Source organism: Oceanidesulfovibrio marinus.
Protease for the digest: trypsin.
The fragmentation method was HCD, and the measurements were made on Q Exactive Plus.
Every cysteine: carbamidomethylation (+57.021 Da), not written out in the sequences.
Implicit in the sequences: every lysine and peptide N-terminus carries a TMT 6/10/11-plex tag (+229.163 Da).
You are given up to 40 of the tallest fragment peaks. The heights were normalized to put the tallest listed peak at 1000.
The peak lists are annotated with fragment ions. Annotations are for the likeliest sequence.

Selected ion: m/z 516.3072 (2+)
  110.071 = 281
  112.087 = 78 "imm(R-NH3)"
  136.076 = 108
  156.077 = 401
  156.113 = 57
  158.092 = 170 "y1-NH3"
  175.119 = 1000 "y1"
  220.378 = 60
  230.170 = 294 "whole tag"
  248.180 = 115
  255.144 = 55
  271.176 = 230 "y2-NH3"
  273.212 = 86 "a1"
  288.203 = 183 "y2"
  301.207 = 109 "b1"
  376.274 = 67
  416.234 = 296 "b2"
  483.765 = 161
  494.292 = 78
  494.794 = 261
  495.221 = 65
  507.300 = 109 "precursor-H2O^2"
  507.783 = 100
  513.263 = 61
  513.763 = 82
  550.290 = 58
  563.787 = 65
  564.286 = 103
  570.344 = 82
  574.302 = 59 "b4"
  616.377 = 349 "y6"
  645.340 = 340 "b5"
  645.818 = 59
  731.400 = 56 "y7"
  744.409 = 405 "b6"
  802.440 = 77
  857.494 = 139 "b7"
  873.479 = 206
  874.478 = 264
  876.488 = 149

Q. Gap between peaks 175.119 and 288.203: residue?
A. Difference 113.084, in line with leucine or isoleucine (L/I) (residue mass 113.084).

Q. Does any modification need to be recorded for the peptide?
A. No, nothing to report.

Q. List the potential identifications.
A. ADGTAVLR, 99%

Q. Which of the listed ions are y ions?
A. y1, y2, y6 and y7.